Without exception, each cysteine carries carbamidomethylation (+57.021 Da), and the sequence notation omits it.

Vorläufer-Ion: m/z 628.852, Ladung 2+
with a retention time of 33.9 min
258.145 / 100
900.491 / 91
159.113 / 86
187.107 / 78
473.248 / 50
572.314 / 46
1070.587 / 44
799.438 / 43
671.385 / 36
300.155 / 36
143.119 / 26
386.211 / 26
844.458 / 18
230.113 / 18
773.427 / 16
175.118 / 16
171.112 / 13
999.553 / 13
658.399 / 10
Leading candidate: SVAVTQVVSGPGR
Reliability: almost certain
Modified residues: none; Chemical formula: C53H93N17O18; Calculated mass: 1255.6884 Da; Bonds covered: 9 of 12; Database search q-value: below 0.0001; Precursor neutral mass: 1255.689 Da
Matched peaks: int(VA-CO) 143.119; a2 159.113; int(VA) 171.112; y1 175.118; b2 187.107; int(TQ) 230.113; b3 258.145; y4 386.211; y5 473.248; y6 572.314; y7 671.385; y8 799.438; y9 900.491; y10 999.553; y11 1070.587

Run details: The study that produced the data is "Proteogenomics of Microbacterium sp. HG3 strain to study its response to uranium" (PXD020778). The sample was obtained from Microbacterium sp. Experimental condition: strain: HG3. The proteins were cleaved with trypsin. The mass spectrometer used for acquisition was Q Exactive HF.